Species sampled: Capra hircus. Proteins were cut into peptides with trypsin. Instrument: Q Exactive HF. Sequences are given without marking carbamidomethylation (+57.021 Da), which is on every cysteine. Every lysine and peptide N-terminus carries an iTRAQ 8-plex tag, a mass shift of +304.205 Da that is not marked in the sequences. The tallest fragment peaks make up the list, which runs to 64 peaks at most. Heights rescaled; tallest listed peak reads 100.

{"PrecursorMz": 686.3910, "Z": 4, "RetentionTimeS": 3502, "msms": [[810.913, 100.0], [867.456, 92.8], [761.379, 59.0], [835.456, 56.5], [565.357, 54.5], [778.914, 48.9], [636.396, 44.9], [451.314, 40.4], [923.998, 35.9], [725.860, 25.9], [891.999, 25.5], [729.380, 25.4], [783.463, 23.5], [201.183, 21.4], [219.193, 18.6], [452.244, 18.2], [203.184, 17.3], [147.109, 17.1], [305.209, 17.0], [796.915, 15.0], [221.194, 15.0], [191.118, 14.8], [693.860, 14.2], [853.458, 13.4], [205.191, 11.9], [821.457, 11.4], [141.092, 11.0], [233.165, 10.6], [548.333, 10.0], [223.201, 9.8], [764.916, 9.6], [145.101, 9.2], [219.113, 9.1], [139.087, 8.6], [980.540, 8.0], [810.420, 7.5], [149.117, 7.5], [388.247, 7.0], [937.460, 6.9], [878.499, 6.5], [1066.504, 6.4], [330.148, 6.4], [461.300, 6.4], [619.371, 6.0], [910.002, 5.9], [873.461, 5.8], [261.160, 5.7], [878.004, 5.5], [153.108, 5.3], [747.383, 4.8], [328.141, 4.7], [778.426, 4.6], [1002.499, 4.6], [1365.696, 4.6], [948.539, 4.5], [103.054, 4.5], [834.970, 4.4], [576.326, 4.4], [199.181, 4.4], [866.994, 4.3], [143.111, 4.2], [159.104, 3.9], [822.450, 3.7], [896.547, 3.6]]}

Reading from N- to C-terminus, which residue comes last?
It is lysine (K).

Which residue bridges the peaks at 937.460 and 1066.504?
A gap of 129.044 fits glutamate (E), residue mass 129.043.

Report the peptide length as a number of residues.
It contains 18 residues.

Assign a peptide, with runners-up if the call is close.
M[+15.9949]LQEDELRDAVLLLFANK (very likely)

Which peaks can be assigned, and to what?
810.913 -> b11 2+ | 867.456 -> b12 2+ | 761.379 -> b10 2+ | 565.357 -> y2 | 636.396 -> y3 | 451.314 -> y1 | 923.998 -> b13 2+ | 725.860 -> b9 2+ | 783.463 -> y4 | 452.244 -> b1 | 191.118 -> int. FA-CO | 233.165 -> int. LF-CO | 548.333 -> y2-NH3 | 219.113 -> int. FA | 980.540 -> b14 2+ | 937.460 -> b5 | 1066.504 -> b6 | 619.371 -> y3-NH3 | 873.461 -> b5-CH4SO | 261.160 -> int. LF | 1002.499 -> b6-CH4SO | 896.547 -> y5

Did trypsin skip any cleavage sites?
No cut occurred after R8, so the count is 1.